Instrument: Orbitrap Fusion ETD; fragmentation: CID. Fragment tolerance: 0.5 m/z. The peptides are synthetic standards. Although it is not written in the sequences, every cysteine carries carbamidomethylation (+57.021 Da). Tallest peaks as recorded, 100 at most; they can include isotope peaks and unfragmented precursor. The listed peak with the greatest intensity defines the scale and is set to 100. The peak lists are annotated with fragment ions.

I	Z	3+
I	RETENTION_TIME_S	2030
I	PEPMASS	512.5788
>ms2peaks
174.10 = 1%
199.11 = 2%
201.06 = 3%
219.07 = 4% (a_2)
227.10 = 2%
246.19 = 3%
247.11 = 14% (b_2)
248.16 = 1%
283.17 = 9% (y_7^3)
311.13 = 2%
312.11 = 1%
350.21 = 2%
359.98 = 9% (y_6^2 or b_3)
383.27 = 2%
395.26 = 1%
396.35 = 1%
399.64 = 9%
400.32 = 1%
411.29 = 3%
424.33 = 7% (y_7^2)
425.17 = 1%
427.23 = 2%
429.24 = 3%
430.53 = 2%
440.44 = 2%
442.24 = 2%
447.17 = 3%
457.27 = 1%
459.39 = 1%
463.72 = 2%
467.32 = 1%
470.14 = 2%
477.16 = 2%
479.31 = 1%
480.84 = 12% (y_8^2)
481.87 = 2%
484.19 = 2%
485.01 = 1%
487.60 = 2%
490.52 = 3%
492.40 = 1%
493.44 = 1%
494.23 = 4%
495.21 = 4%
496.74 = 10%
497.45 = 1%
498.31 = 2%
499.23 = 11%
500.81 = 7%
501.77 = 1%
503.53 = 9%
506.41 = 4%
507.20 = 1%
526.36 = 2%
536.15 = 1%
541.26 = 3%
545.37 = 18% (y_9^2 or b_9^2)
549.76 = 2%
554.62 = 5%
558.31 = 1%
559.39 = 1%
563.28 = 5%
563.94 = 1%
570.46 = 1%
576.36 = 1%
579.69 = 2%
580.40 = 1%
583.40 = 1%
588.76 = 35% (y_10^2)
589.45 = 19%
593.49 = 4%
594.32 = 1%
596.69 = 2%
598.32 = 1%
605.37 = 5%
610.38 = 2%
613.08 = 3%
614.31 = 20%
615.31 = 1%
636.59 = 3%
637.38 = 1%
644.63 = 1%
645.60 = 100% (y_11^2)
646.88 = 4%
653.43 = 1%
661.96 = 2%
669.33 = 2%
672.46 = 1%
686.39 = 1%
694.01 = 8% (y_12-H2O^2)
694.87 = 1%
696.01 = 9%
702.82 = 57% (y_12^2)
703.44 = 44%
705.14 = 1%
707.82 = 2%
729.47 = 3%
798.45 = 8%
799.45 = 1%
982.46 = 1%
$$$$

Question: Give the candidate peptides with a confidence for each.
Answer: {"MDLSELERDNTGR": "99%"}